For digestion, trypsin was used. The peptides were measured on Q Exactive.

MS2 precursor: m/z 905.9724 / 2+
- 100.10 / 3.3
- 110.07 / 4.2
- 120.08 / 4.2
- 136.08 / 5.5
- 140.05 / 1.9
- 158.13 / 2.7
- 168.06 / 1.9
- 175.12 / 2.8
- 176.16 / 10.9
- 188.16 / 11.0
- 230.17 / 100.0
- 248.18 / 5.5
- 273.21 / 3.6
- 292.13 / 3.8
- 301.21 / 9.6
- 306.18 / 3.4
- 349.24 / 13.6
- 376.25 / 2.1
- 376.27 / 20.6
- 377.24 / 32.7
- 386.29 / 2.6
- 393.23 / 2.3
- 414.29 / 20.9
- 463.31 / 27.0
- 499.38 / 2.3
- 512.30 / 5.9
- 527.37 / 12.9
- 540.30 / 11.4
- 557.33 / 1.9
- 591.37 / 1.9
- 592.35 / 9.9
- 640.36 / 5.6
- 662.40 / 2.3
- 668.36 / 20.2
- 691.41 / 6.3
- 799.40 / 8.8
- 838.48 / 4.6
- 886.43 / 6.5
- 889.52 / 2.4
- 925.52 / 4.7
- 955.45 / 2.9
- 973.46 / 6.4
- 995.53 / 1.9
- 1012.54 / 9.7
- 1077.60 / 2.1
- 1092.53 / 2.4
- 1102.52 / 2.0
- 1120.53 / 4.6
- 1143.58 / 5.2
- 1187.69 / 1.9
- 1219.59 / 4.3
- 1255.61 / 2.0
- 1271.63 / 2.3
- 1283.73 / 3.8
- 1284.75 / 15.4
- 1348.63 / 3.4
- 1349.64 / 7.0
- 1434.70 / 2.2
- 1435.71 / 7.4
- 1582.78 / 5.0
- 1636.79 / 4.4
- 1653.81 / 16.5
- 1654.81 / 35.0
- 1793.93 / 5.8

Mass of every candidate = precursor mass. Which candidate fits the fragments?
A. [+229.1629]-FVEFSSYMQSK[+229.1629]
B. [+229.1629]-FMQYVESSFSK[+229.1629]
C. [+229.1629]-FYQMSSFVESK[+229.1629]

C.

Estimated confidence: 99%
Peak identities: F immonium = 120.08 | Y immonium = 136.08 | whole tag = 230.17 | YQ internal = 292.13 | a1 = 349.24 | y1 = 376.27 | b1 = 377.24 | y2 = 463.31 | a2 = 512.30 | b2 = 540.30 | y3 = 592.35 | a3 = 640.36 | b3 = 668.36 | y4 = 691.41 | b4 = 799.40 | y5 = 838.48 | b5 = 886.43 | y6 = 925.52 | b6-H2O = 955.45 | b6 = 973.46 | y7 = 1012.54 | a7 = 1092.53 | b7-H2O = 1102.52 | b7 = 1120.53 | y8 = 1143.58 | b8 = 1219.59 | y9 = 1271.63 | b9 = 1348.63 | y10 = 1434.70